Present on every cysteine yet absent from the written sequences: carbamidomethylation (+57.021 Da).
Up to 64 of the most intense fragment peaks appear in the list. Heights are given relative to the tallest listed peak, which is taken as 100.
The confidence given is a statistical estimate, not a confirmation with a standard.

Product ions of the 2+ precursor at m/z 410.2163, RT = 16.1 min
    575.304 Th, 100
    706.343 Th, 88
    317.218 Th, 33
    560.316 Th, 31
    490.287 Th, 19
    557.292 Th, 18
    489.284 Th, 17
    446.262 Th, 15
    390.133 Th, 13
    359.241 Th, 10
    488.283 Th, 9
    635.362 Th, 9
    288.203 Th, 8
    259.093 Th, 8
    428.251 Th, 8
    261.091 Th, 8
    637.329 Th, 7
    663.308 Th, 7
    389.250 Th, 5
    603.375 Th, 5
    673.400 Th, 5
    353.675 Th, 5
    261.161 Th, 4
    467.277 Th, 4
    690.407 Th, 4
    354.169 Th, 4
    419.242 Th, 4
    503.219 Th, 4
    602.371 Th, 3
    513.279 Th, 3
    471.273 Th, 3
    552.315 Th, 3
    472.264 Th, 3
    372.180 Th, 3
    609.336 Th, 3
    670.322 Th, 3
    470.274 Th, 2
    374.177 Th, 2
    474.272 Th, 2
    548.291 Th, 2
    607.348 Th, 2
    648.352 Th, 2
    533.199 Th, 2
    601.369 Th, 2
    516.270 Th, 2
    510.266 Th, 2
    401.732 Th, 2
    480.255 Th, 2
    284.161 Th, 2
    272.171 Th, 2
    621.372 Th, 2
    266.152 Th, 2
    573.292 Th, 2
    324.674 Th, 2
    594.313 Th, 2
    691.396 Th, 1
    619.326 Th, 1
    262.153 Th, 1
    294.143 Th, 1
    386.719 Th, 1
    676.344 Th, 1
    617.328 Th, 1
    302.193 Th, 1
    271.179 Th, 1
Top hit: LMEELGK [90%]
Modifications: none
Calculated mass: 818.4208 Da
Share of listed intensity explained: 59%
Bond coverage: 4 of 6
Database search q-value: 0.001
Protein's organism: Myxococcus xanthus
Neutral mass: 818.418 Da
Annotation:
317.218,y3 +LGK
446.262,y4 +E
575.304,y5 +E
706.343,y6 +M
353.675,y6^2+
374.177,b3 +LME
503.219,b4 +E
428.251,y4-H2O
557.292,y5-H2O
259.093,internal EE
261.091,internal ME
354.169,internal EEL-H2O
372.180,internal EEL
390.133,internal MEE

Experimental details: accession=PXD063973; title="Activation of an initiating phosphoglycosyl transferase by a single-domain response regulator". Sample: Myxococcus xanthus DK 1622. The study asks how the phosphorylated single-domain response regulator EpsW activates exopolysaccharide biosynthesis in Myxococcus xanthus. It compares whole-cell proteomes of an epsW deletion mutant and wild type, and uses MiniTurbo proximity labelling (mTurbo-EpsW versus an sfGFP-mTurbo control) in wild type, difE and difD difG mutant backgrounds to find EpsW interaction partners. Experimental condition: strain: DK1622 background; material: cells. The digest was prepared with trypsin. Instrument used: Orbitrap Exploris 480. Fragmentation used: HCD.